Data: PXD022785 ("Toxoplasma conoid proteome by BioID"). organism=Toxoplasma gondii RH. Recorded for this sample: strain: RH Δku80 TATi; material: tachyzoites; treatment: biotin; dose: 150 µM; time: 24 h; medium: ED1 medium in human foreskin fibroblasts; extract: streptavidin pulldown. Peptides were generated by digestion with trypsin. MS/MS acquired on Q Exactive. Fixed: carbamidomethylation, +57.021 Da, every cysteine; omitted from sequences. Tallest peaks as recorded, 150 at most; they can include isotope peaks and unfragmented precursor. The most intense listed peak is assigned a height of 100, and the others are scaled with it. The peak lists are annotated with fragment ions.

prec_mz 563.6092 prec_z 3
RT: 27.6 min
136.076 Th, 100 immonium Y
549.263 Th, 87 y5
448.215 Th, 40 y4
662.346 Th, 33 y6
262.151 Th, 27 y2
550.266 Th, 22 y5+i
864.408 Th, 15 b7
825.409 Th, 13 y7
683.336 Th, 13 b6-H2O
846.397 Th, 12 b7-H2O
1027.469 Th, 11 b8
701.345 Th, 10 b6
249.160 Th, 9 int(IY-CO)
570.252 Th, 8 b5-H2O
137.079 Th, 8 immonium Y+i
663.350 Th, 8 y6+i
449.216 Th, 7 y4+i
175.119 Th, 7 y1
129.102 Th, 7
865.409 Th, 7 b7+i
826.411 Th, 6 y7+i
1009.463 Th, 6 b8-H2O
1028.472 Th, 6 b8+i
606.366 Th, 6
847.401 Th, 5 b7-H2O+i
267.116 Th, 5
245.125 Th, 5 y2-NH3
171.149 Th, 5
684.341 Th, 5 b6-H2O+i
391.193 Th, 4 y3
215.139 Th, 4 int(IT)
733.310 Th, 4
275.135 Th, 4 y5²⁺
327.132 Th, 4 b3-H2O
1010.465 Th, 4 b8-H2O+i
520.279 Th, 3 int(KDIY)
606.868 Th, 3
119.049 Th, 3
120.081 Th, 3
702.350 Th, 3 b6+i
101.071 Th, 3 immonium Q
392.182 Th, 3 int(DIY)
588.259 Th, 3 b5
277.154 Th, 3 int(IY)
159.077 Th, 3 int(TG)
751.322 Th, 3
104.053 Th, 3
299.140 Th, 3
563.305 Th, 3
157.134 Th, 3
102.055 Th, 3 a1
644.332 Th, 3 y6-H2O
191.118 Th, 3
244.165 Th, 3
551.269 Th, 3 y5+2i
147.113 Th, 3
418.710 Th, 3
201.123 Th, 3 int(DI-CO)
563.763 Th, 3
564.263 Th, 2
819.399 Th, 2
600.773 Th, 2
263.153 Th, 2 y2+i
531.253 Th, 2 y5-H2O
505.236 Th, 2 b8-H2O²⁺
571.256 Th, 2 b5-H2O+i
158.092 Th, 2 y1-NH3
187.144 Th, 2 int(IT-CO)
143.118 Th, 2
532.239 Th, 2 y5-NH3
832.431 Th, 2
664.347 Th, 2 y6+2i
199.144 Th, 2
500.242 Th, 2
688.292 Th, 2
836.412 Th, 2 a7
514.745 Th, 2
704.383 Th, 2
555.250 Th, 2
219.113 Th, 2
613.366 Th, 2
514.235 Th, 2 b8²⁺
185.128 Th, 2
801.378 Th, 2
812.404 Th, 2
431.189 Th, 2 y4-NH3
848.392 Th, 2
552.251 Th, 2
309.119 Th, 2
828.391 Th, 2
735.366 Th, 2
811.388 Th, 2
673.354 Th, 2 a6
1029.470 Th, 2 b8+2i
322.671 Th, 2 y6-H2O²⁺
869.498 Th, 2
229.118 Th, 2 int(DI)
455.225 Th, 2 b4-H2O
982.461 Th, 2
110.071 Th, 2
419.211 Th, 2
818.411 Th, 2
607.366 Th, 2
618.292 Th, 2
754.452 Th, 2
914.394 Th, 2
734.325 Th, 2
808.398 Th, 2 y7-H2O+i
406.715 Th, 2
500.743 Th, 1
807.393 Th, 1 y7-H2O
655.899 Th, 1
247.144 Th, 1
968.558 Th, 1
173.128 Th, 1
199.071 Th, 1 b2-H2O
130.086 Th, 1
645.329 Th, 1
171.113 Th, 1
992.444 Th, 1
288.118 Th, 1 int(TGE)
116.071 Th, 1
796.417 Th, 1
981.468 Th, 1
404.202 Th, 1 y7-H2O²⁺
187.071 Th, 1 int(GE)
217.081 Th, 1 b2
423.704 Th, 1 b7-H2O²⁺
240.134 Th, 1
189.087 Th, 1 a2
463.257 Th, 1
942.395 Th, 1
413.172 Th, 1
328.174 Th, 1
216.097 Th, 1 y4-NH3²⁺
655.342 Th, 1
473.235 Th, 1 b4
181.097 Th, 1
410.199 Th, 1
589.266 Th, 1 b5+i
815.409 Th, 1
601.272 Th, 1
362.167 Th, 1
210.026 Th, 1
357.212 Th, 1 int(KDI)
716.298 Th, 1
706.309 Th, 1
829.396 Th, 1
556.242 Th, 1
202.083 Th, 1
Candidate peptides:
- ESQKDIYYITGESR | near certain
Precursor error: +0.3 ppm
Cleavages seen: 11 of 13
From protein: Heat shock protein 90 (BN1205_082150, A0A0F7V6Y1)
Position in protein: 463-476
Order taken from the database: E1-S2, Q3-K4